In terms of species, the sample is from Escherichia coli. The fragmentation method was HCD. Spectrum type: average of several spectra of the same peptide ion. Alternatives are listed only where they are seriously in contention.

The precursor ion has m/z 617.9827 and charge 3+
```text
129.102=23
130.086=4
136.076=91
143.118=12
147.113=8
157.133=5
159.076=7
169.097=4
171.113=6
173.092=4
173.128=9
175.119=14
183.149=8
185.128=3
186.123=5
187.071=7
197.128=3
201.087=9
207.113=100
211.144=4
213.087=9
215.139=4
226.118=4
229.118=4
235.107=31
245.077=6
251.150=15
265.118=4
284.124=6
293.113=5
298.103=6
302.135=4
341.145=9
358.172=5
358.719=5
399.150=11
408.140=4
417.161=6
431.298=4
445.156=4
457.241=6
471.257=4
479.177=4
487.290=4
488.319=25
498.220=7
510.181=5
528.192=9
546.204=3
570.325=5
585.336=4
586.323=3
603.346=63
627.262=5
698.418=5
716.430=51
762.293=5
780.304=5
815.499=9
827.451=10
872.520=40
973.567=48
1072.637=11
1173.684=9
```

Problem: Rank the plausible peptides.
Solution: AYEDAETVTGVIN[+0.9840]GKVKG, probability 0.99

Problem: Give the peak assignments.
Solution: 207.113 a2, 136.076 immonium Y, 603.346 y6, 716.430 y7, 973.567 y10, 872.520 y9, 235.107 b2, 488.319 y5, 1072.637 y11, 1173.684 y12, 201.087 int AE, 815.499 y8, 187.071 int DA, 159.076 int TG, 245.077 int ED, 284.124 int AET-H2O, 417.161 int DAET, 762.293 b7-H2O, 358.719 y7++, 186.123 y2-H2O, 293.113 int YE, 780.304 b7, 445.156 int EDAE, 302.135 int AET, 487.290 y10++, 173.092 int AE-CO, 431.298 y4, 408.140 int YED, 265.118 int YE-CO, 479.177 b4, 229.118 int IN[+0.9840], 586.323 y6-NH3

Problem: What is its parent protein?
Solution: Small ribosomal subunit protein bS1 (rpsA, P0AG67), residues 101 to 118.